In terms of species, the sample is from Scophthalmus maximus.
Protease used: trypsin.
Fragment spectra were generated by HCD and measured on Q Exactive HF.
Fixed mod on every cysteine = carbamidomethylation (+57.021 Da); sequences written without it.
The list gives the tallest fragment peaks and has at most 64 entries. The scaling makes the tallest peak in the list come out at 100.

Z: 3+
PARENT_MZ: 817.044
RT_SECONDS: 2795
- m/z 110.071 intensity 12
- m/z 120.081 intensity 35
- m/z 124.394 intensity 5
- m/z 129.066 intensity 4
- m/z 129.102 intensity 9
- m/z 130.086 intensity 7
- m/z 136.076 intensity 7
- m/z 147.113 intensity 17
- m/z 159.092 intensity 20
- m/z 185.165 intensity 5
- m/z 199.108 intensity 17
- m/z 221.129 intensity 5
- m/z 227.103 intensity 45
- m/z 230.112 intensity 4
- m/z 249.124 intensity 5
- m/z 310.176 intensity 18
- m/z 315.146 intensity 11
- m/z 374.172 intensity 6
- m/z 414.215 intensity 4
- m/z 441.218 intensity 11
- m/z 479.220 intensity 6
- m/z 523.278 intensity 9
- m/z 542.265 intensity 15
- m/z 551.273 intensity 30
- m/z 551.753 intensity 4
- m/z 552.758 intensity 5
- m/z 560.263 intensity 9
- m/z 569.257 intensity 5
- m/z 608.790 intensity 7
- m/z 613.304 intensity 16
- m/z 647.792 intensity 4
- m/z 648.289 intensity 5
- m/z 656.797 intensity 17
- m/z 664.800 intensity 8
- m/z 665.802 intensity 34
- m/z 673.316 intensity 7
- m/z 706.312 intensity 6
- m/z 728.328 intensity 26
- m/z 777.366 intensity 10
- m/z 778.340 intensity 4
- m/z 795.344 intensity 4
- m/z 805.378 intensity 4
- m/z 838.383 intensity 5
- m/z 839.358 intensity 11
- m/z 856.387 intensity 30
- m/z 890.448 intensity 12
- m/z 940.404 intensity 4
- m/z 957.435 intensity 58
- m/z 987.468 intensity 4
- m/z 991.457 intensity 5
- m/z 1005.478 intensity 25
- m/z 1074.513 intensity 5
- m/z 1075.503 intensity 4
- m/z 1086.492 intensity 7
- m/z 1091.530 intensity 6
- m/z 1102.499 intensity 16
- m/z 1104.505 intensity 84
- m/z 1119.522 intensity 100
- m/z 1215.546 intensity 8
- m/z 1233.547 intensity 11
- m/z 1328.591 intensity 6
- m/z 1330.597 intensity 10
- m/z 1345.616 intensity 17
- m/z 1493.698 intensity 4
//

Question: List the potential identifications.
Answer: GAWVHPEIDNPEFTQDATMYK (99%)

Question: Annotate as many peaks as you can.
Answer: y1 147.113; y2 310.176; y3 441.218; y4 542.265; y5 613.304; y6 728.328; y7 856.387; y8 957.435; y8^2 479.220; y9 1104.505; y9^2 552.758; y10 1233.547; y11 1330.597; y11^2 665.802; b2 129.066; b3 315.146; b4 414.215; b5 551.273; b7 777.366; b8 890.448; b9 1005.478; b10 1119.522; b10^2 560.263; b11^2 608.790; b12 1345.616; b12^2 673.316; y1-H2O 129.102; y1-NH3 130.086; y7-H2O 838.383; y7-NH3 839.358; y8-NH3 940.404; y9-H2O 1086.492; y10-H2O 1215.546; y11-H2O^2 656.797; b9-H2O 987.468; b10-NH3 1102.499; b10-NH3^2 551.753; b12-NH3 1328.591; b12-NH3^2 664.800; a5 523.278; a10 1091.530; int PE-CO 199.108; int FT-CO 221.129; int PE 227.103; int TQ 230.112; int FT 249.124; int PEF 374.172; int PEIDN 569.257; immonium H 110.071; immonium F 120.081; immonium Y 136.076; immonium W 159.092

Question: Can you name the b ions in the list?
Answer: b2, b3, b4, b5, b7, b8, b9, b10, b11 and b12.

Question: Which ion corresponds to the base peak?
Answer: Ion b10 is the peak at m/z 1119.522: the first 10 residues (GAWVHPEIDN), charge 1+.

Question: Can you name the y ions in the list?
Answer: y1, y2, y3, y4, y5, y6, y7, y8, y9, y10 and y11.

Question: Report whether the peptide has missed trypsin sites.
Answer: None were missed.